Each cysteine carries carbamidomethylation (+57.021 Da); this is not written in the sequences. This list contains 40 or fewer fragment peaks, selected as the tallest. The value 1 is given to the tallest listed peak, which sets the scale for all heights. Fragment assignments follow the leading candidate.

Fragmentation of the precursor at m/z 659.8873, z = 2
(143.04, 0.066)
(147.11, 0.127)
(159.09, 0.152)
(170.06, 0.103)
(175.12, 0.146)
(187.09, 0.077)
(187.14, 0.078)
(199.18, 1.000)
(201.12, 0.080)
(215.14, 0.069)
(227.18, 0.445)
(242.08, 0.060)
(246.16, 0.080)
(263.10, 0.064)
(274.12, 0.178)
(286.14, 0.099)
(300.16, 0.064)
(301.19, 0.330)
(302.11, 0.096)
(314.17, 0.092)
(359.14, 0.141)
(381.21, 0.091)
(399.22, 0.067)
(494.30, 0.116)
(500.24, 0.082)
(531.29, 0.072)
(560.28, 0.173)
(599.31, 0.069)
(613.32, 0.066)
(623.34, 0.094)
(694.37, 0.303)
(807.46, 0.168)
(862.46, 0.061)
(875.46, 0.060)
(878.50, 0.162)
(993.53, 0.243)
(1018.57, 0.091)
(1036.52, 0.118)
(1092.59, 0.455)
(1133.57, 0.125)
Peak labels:
147.11,y_1
381.21,y_3
494.30,y_4
623.34,y_5
694.37,y_6
807.46,y_7
878.50,y_8
993.53,y_9
1092.59,y_10
227.18,b_2
201.12,y_2-NH3
199.18,a_2
286.14,internal-VDA
300.16,internal-DAI
314.17,internal-IAE
399.22,internal-IVDA
Top hit: LIVDAIAELYAK (confident)
PTMs: none; Theoretical neutral mass: 1317.7544 Da; Bonds covered: 9 of 11; Observed mass: 1317.760 Da; Order taken from the database: Y10-A11

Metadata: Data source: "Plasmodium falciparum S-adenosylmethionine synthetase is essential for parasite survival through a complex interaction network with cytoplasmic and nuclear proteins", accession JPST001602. Recorded for this sample: organism: Plasmodium falciparum; strain: NF54; extract: streptavidin pull-down of biotinylated proteins; method: nanoLC-MS/MS Orbitrap Exploris 480 DDA positive mode. Cleaved with trypsin. The data were collected using HCD fragmentation.